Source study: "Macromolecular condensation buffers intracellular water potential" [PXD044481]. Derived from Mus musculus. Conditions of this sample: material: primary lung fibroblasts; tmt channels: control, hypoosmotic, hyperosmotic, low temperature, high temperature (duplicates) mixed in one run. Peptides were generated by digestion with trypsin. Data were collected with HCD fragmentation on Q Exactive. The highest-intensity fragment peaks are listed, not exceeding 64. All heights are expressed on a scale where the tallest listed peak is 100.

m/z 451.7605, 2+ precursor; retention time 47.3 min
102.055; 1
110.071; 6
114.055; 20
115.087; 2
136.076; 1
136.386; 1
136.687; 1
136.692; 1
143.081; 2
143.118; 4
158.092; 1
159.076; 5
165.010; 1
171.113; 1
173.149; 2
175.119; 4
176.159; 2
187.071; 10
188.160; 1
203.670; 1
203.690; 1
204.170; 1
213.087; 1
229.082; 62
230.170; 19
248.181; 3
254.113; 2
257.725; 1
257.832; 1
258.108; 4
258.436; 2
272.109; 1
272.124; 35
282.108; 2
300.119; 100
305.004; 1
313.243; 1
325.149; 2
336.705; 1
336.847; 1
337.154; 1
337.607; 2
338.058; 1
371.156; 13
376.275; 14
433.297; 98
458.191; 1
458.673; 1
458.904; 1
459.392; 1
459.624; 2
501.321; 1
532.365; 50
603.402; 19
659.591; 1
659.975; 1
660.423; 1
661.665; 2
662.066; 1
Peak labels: b1 (114.055), internal AA-CO (115.087), internal AA (143.081), internal AV-CO (143.118), internal DA-CO (159.076), internal AV (171.113), internal DA (187.071), b2 (229.082), intact tag (230.170), internal DAA (258.108), a3 (272.124), b3-H2O (282.108), b3 (300.119), b4 (371.156), y1 (376.275), y2 (433.297), y3 (532.365), y4 (603.402)
Possible peptides:
* (+42.01)-ADAAVGK(+229.16)	99%
Formula: C36[13C]4H68N9[15N]O13; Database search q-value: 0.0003; Taxon: Mus musculus; Neutral mass: 901.506 Da; Residues whose order the peaks leave open: none